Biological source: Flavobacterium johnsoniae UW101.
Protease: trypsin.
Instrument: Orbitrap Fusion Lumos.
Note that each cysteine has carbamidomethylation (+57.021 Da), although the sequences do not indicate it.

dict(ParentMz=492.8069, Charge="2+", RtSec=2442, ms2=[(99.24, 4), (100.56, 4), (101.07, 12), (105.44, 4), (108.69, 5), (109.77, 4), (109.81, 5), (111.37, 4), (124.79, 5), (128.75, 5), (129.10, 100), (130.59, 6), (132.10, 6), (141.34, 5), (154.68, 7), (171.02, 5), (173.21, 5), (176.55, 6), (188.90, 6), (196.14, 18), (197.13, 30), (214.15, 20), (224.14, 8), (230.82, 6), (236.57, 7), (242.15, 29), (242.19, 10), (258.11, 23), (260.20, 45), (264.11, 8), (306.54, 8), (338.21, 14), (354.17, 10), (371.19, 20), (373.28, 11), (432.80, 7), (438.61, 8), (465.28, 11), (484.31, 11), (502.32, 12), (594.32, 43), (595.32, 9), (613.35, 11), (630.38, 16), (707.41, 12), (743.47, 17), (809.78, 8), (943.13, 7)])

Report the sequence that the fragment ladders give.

The precursor appears at m/z 492.8069 with charge 2+; its neutral mass is 983.599 Da.

Stepping through the y ions from the C-terminus, beginning from water plus a proton (19.018):
y1 132.10: +113.08 = L/I
y2 260.20: +128.10 = K
y3 373.28: +113.08 = L/I
y4 502.32: +129.04 = E
y5 630.38: +128.06 = Q
y6 743.47: +113.09 = L/I
Last y ion to MH+: 241.14 = maybe L/I + Q; order not shown

Combined: {241.14}LQELKL. These steps give only the mass of each gap. Leu and Ile weigh the same, so both are written L.

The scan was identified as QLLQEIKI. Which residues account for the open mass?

QL weighs 241.143, for the gap of 241.14.
Total: 983.602 Da calculated, 983.599 Da from the precursor.

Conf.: high
Interpreted peaks:
- 260.20: y2
- 594.32: b5-H2O
- 242.15: b2
- 258.11: internal QE
- 214.15: a2
- 371.19: internal LQE
- 743.47: y6
- 630.38: y5
- 338.21: b3-NH3
- 101.07: a1
- 502.32: y4
- 707.41: b6-H2O
- 613.35: y5-NH3
- 373.28: y3
- 465.28: b4-H2O
- 484.31: y4-H2O
- 242.19: y2-H2O
- 224.14: b2-H2O
- 132.10: y1